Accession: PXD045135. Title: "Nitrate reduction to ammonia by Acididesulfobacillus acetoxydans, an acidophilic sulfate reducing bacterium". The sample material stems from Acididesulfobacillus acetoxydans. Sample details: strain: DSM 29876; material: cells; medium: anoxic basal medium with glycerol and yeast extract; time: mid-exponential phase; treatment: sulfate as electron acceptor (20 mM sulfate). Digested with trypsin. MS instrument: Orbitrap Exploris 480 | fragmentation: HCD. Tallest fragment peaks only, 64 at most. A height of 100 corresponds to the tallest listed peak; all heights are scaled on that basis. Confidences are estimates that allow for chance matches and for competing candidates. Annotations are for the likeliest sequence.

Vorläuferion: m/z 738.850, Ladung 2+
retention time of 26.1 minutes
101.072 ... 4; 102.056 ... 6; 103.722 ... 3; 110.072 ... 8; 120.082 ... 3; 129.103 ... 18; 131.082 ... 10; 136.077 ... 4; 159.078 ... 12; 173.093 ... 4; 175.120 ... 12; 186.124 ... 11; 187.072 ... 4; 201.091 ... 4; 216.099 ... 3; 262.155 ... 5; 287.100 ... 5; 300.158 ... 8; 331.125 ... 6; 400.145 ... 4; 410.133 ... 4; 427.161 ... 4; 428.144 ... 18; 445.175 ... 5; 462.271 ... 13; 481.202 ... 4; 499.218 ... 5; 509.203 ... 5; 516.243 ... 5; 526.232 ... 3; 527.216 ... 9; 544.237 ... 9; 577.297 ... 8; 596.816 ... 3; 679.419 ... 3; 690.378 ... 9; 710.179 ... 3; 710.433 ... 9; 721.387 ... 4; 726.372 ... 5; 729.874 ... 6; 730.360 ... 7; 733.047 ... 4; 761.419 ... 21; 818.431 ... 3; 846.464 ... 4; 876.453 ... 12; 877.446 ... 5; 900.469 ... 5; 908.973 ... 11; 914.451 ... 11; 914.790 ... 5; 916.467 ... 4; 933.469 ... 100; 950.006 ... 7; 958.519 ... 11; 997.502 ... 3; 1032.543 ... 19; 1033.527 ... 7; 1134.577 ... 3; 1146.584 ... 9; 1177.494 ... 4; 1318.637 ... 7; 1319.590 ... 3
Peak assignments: 175.12 (y1), 262.16 (y2), 462.27 (y4), 577.30 (y5), 690.38 (y6), 761.42 (y7), 876.45 (y8), 933.47 (y9), 1032.54 (y10), 1146.58 (y11), 1318.64 (y13), 159.08 (b2), 216.10 (b3), 331.13 (b4), 445.18 (b5), 544.24 (b6), 427.16 (b5-H2O), 428.14 (b5-NH3), 526.23 (b6-H2O), 527.22 (b6-NH3), 131.08 (a2), 516.24 (a6), 187.07 (int DA), 287.10 (int GDN), 300.16 (int DAL)
Proposed peptide: SAGDNVGDALDSLSR (confidence 0.90)
Modifications: none
Formula: C58H97N19O26
Monoisotopic mass: 1475.6852 Da
Share of listed intensity explained: 59%
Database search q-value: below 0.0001
Protein match: 3D domain-containing protein (DEACI_0508, A0A8S0WL75)
Residues the ladder does not order: S1-A2, S12-L13